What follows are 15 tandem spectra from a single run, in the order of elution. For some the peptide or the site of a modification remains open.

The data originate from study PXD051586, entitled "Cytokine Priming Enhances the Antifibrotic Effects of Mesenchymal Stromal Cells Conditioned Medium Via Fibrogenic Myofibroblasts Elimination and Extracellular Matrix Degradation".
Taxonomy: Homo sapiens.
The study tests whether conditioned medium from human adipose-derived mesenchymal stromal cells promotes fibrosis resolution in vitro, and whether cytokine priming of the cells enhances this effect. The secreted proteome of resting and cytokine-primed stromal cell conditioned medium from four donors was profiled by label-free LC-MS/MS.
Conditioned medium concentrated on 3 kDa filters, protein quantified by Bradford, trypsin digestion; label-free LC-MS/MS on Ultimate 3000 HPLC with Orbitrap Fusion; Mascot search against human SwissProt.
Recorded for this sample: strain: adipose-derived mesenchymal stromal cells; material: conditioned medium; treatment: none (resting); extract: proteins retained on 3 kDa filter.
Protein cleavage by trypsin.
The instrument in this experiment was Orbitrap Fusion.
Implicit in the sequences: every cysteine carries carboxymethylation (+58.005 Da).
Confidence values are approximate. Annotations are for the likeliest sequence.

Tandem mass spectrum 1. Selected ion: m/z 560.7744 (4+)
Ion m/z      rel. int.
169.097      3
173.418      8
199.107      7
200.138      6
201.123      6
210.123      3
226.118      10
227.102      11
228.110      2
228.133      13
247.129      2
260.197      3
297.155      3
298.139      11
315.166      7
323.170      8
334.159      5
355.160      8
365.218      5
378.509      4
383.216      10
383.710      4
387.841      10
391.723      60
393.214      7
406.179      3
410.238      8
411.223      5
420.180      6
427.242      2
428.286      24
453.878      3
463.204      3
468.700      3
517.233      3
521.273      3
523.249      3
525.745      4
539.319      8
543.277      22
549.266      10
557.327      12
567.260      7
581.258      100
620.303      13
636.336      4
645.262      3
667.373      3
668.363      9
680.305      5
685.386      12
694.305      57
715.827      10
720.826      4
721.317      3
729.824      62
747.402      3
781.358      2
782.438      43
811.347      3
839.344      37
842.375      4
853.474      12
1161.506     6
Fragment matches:
| m/z | ion |
|---|---|
| 260.197 | y2 |
| 428.286 | y4 |
| 557.327 | y5 |
| 685.386 | y6 |
| 782.438 | y7 |
| 391.723 | y7++ |
| 853.474 | y8 |
| 427.242 | y8++ |
| 645.262 | b5 |
| 839.344 | b7 |
| 420.180 | b7++ |
| 468.700 | b8++ |
| 517.233 | b9++ |
| 1161.506 | b10 |
| 581.258 | b10++ |
| 387.841 | b10+++ |
| 694.305 | b12++ |
| 463.204 | b12+++ |
| 729.824 | b13++ |
| 842.375 | b15++ |
| 539.319 | y5-H2O |
| 667.373 | y6-H2O |
| 668.363 | y6-NH3 |
| 721.317 | b13-NH3++ |
| 811.347 | a7 |
| 169.097 | internal AP |
| 199.107 | internal PE-CO |
| 226.118 | internal PQ |
| 227.102 | internal PE |
| 297.155 | internal APQ |
| 298.139 | internal PEA |
| 323.170 | internal PPQ |
| 355.160 | internal QPE |
| 411.223 | internal EPAL |
| 523.249 | internal PQPEA |
| 549.266 | internal PPQPE |
| 620.303 | internal PPQPEA |
| 636.336 | internal PQEPAL |
Candidate peptides: {"TCRPEGHPPQPEAPQEPALK": "99%"}
Chemical formula: C96H150N28O32S

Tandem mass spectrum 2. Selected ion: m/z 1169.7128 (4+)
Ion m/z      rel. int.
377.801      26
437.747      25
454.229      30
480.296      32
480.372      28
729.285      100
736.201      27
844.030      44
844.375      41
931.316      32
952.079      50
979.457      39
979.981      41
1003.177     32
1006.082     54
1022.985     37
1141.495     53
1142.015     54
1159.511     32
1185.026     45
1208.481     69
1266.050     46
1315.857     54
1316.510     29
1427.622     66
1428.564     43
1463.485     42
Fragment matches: no assignments
Candidate peptides: unidentified

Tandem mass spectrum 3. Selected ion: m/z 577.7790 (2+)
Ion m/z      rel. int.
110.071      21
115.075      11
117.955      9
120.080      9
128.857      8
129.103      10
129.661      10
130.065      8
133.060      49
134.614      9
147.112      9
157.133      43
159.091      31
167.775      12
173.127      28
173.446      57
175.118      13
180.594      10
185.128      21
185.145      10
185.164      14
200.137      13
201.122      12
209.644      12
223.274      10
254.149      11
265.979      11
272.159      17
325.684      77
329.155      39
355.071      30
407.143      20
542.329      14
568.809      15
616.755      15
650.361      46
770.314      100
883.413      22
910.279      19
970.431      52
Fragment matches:
| m/z | ion |
|---|---|
| 175.118 | y1 |
| 770.314 | y6 |
| 883.413 | y7 |
| 970.431 | y8 |
| 185.128 | b2 |
| 272.159 | b3 |
| 254.149 | b3-H2O |
| 157.133 | a2 |
| 120.080 | imm. F |
Candidate peptides: {"ALSIGFETCR": "65%"}

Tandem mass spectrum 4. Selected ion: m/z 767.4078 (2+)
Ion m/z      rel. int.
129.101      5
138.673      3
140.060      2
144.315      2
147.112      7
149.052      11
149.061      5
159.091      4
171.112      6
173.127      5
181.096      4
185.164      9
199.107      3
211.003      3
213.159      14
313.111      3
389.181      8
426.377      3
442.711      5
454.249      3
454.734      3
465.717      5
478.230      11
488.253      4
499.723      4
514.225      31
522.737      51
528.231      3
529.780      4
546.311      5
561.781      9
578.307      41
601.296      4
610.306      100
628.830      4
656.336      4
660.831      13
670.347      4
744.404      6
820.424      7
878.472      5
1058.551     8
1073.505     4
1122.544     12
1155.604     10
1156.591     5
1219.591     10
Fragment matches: no assignments
Candidate peptides: no confident match

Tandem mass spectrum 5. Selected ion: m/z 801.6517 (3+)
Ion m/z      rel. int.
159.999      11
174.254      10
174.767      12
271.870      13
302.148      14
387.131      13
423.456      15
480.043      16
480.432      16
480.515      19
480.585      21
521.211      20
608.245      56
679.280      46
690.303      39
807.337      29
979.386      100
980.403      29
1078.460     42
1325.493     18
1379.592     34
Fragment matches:
| m/z | ion |
|---|---|
| 521.211 | y4 |
| 608.245 | y5 |
| 679.280 | y6 |
| 807.337 | y7 |
| 979.386 | y9 |
| 1078.460 | y10 |
| 1379.592 | y13 |
| 690.303 | y13++ |
| 1325.493 | b12 |
| 302.148 | internal PGF |
| 387.131 | internal PCQ |
Candidate peptides: {"GSFQCGPCQPGFVGDQASGCQR": "90%"}
Chemical formula: C97H143N29O37S3

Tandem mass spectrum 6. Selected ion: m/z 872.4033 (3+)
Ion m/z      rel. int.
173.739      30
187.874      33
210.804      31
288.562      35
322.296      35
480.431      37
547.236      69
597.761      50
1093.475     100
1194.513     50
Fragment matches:
| m/z | ion |
|---|---|
| 1093.475 | y10 |
| 547.236 | y10++ |
| 1194.513 | y11 |
| 597.761 | y11++ |
Candidate peptides: {"VEKPTADAEAYVFTPNM[+15.9949]ICAGGEK": "60%"}

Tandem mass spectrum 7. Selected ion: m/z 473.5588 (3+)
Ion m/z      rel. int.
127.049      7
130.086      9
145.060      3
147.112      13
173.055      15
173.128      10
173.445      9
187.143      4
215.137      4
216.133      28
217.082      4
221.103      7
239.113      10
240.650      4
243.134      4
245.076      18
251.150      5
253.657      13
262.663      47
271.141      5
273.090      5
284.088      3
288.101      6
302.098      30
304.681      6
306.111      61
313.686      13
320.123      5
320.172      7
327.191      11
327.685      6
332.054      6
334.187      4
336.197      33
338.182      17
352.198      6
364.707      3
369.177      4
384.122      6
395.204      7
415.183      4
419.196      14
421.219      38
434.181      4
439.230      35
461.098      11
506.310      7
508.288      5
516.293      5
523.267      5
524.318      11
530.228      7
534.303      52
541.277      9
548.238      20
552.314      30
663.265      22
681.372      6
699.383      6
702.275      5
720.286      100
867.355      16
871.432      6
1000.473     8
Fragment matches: no assignments
Candidate peptides: unidentified
Part of the spectrum fits: SLHTLFGDELCK [z=3] - y1 147.112, b3 338.182, b4 439.230, b5 552.314, b6 699.383, b8 871.432, b9 1000.473

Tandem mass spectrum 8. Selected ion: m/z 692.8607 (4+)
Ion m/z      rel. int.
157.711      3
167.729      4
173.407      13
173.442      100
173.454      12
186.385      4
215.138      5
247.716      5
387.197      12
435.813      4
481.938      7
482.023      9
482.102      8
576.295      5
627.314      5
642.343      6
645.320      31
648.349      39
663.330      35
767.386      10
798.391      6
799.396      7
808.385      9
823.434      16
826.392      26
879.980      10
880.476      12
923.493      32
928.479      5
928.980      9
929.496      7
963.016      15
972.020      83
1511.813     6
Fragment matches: no assignments
Candidate peptides: unknown

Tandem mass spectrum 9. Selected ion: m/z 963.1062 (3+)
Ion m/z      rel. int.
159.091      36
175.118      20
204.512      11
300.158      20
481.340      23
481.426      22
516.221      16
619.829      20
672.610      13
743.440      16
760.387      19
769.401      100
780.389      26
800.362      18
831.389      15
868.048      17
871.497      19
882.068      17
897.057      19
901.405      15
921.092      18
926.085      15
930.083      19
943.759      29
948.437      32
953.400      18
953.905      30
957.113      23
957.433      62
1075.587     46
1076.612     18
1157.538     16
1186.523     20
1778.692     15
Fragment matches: no assignments
Candidate peptides: no peptide assigned

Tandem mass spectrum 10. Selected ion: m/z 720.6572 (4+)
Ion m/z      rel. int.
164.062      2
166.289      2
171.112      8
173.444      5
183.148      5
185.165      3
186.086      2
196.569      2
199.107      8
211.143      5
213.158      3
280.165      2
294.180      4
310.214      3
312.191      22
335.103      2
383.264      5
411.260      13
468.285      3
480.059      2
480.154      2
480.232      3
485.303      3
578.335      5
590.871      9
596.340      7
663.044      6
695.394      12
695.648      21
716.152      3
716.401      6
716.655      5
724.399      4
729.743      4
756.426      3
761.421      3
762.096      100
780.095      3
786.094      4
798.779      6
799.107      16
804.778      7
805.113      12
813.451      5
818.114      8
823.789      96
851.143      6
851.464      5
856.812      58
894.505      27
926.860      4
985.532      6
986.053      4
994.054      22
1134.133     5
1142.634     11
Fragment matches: no assignments
Candidate peptides: unknown

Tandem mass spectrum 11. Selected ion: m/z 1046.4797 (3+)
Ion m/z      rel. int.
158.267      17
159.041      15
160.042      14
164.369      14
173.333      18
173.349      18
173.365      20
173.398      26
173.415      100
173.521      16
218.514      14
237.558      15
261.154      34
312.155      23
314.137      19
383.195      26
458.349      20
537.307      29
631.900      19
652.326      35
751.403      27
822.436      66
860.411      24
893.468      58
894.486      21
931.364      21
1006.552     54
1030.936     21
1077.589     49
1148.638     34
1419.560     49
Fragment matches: no assignments
Candidate peptides: no confident match

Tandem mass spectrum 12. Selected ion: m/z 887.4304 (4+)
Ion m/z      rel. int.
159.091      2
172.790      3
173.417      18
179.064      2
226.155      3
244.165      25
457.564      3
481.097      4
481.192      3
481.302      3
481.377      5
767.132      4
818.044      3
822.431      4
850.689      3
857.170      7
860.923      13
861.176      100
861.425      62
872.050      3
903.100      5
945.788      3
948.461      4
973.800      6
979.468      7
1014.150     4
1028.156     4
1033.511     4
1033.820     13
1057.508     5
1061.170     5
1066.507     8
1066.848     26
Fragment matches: no assignments
Candidate peptides: none found

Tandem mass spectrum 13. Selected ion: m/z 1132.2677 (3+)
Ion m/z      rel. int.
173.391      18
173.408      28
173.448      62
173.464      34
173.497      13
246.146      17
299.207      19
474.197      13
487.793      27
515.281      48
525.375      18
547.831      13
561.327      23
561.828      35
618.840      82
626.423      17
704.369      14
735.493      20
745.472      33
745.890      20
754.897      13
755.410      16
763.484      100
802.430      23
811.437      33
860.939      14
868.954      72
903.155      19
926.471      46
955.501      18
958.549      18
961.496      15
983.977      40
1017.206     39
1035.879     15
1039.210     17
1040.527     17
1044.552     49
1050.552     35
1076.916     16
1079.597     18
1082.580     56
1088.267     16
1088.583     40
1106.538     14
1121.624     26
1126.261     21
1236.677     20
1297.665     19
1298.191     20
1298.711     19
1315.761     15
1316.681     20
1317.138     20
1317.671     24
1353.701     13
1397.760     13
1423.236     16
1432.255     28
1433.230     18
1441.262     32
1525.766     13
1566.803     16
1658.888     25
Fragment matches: no assignments
Candidate peptides: unassigned

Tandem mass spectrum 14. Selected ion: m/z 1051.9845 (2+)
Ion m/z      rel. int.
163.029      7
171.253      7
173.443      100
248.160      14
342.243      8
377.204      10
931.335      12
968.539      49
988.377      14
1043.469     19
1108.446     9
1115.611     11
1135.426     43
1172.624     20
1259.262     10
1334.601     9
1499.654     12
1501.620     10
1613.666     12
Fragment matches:
| m/z | ion |
|---|---|
| 248.160 | y2 |
| 377.204 | y3 |
| 968.539 | y9 |
| 1115.611 | y10 |
| 1172.624 | y11 |
| 931.335 | b8 |
| 988.377 | b9 |
| 1135.426 | b10 |
| 1499.654 | b14 |
| 1613.666 | b15 |
| 1043.469 | parent-NH3++ |
Candidate peptides: {"[-17.0265]-QFGPYCGHGFPGPLNIETK": "90%"}
Chemical formula: C97H135N23O28S

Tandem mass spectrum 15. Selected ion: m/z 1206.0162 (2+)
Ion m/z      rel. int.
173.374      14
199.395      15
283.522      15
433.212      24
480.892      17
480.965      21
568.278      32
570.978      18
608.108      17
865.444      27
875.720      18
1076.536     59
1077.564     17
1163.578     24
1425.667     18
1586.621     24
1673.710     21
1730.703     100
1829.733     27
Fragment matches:
| m/z | ion |
|---|---|
| 568.278 | y4 |
| 865.444 | y7 |
| 1076.536 | y9 |
| 1163.578 | y10 |
| 1673.710 | y14 |
| 1730.703 | y15 |
| 433.212 | b4-H2O |
Candidate peptides: {"SYLSMVGSCCTSPNPTVCFLK": "90%"}
Chemical formula: C102H159N23O36S4